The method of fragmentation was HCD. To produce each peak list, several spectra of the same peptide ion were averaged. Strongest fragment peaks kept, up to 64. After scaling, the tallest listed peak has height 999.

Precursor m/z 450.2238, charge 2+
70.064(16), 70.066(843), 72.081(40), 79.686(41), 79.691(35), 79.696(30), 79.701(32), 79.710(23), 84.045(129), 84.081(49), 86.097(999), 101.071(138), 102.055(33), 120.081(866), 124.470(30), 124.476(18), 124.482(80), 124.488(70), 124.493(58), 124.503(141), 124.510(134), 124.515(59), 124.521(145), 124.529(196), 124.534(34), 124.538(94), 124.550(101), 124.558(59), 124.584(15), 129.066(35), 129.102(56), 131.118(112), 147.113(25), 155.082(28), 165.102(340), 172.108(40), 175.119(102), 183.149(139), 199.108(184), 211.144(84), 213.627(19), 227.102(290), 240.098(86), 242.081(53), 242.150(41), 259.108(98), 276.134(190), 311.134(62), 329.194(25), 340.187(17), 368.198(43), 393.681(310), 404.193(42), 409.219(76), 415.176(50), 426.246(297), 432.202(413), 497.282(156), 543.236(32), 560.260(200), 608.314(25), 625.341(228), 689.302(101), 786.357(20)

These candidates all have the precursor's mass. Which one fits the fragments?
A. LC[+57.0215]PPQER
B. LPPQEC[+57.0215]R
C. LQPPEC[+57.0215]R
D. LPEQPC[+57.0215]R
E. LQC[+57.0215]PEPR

Final answer: D, LPEQPC[+57.0215]R. b and y ions matched: 3 for A, 5 for B, 4 for C, 8 for D and 4 for E.

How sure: 0.99
Peak identities: 86.10 (imm L/I) | 70.07 (imm P) | 432.20 (y3) | 393.68 (y6 2+) | 560.26 (y4) | 183.15 (a2) | 101.07 (imm Q) | 84.05 (imm E-H2O) | 175.12 (y1) | 689.30 (y5) | 211.14 (b2) | 415.18 (y3-NH3) | 102.06 (imm E) | 543.24 (y4-NH3) | 786.36 (y6) | 340.19 (b3)